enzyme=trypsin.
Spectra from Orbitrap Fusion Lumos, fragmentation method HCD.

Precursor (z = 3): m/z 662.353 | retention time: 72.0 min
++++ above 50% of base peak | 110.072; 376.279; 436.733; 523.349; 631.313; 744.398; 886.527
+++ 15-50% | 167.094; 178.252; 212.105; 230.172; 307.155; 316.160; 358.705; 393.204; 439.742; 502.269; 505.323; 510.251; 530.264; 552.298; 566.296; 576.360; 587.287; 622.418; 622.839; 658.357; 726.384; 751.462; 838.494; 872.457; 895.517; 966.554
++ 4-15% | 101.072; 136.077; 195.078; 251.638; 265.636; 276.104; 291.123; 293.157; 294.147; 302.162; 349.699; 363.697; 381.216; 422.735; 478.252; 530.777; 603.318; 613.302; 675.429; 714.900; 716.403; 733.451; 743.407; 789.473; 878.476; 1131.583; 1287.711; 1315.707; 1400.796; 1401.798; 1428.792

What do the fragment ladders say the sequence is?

The precursor, m/z 662.353 with charge state 3+, has neutral mass 1984.037 Da.

y ions read from the C-terminal end; the starting point is water plus a proton (19.018):
y1 376.279: +357.261 = K(+229.16)
y2 523.349: +147.070 = F
y3 622.418: +99.069 = V
y4 751.462: +129.044 = E
y5 838.494: +87.032 = S
y6 895.517: +57.023 = G
y7 966.554: +71.037 = A
Delta mass, final y ion to intact peptide (MH+): 1018.49 = a gap, not read here

The b series goes from the N-terminus, and its starting value is a proton (1.007):
b1 393.204: +392.197 = M(+31.99) with the terminal +229.16
b2 530.264: +137.060 = H
b3 631.313: +101.049 = T
b4 744.398: +113.085 = L/I
b5 872.457: +128.059 = Q

From b 872.457, y 966.554 and the neutral mass: 147.04 = M(+15.99)

The peptide in the match is (+229.16)-M(+31.99)HTIQM(+15.99)AGSEVFK(+229.16), at 1984.016 Da by calculation. These steps cannot tell L from I.

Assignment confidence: 90%
Annotation: Imm-Q at 101.072 | Imm-H at 110.072 | whole tag at 230.172 | b2++ at 265.636 | int QM(+15.99) at 276.104 | b3-H2O++ at 307.155 | b3++ at 316.160 | b4-H2O++ at 363.697 | y1 at 376.279 | b1 at 393.204 | b5++ at 436.733 | a2 at 502.269 | b6++ at 510.251 | y2 at 523.349 | b2 at 530.264 | a3 at 603.318 | b3-H2O at 613.302 | y3 at 622.418 | b3 at 631.313 | a4 at 716.403 | b4-H2O at 726.384 | y4-H2O at 733.451 | b4 at 744.398 | y4 at 751.462 | y5 at 838.494 | b5 at 872.457 | y6 at 895.517 | y7 at 966.554